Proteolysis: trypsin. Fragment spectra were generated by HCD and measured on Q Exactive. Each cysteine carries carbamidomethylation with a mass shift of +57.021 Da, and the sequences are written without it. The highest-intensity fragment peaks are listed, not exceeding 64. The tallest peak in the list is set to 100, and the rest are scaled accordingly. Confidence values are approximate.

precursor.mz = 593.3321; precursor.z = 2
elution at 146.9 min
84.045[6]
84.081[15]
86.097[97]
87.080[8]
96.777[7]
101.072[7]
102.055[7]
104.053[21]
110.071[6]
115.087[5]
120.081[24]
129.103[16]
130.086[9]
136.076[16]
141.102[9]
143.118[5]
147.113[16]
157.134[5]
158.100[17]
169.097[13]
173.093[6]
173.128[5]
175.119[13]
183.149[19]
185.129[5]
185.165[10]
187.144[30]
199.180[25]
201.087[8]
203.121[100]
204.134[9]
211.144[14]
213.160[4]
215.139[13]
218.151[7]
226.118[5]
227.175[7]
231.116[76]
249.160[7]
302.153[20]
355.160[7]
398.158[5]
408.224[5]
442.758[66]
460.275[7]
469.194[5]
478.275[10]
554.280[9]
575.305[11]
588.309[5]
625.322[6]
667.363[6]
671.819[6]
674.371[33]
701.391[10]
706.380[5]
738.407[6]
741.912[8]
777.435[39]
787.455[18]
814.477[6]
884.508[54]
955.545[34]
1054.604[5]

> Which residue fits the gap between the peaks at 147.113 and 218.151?
Gap of 71.038 observed, consistent with residue mass 71.037 for alanine (A).

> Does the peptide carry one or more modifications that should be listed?
Nope.

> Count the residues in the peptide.
11 residues in total.

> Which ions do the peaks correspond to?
{"y(1) +K": 147.113, "y(2) +A": 218.151, "y(4) +EI": 460.275, "y(5) +D": 575.305, "y(6) +V": 674.371, "y(7) +I": 787.455, "y(8) +P": 884.508, "y(8)^2": 442.758, "y(9) +A": 955.545, "y(9)^2": 478.275, "y(10) +V": 1054.604, "b(2) +MV": 231.116, "b(3) +A": 302.153, "y(1)-18": 129.103, "y(1)-17": 130.086, "a(2)": 203.121, "internal AP-28": 141.102, "internal IA-28": 157.134, "internal AP": 169.097, "internal PI-28": 183.149, "internal IA": 185.129, "internal IV-28": 185.165, "internal PI": 211.144, "internal IV": 213.160, "internal PIVDE": 554.280, "internal PIVDEI": 667.363, "imm(E-18)": 84.045, "imm(K-17)": 84.081, "imm(L/I)": 86.097, "imm(E)": 102.055, "imm(M)": 104.053}

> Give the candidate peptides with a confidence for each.
MVAPIVDEIAK, probability 99%